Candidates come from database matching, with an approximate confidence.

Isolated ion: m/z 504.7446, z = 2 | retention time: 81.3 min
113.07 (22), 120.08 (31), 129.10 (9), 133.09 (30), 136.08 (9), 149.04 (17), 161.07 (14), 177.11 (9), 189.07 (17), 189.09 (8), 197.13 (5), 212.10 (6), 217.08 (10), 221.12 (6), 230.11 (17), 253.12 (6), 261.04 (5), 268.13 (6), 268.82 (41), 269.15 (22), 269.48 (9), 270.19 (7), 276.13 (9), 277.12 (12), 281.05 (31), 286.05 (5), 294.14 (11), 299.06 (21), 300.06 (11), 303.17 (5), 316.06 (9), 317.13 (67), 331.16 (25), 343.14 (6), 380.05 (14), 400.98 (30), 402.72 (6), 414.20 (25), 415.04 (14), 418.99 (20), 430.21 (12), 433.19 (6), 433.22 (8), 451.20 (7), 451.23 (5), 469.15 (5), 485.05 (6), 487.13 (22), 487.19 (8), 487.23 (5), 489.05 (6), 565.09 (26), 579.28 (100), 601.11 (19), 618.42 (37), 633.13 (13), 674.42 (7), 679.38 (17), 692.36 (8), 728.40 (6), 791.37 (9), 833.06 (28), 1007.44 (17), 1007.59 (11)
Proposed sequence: GMQIPSTQF
Match probability: 0.99
Calculated mass: 1007.4746 Da | Mass error: +0.0 ppm | Bonds covered: 4 of 8 | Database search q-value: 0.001 | Protein: Catenin beta-1 (CTNNB1, P35222) | Location: 106-114 | Taxon: Homo sapiens
What each peak is:
120.08: immonium F
161.07: a2+
189.07: b2+
276.13: y2-H2O+
277.12: y2-NH3+
294.14: y2+
317.13: b3+
414.20: PSTQ internal
430.21: b4+
579.28: y5+
692.36: y6+

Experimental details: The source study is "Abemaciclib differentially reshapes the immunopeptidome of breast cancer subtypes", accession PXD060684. The sample was obtained from Homo sapiens. MHC-I associated peptides dried, solubilized in 5% ACN/4% formic acid, separated on 25 cm Aurora C18 column with 106-min gradient on Vanquish Neo UHPLC; Orbitrap Ascend, DDA with HCD 27%. Sample details: strain: CAMA-1; material: cell line; health: breast adenocarcinoma (HR+); treatment: abemaciclib. Protease digestion: not performed. Acquisition was done on LTQ FT.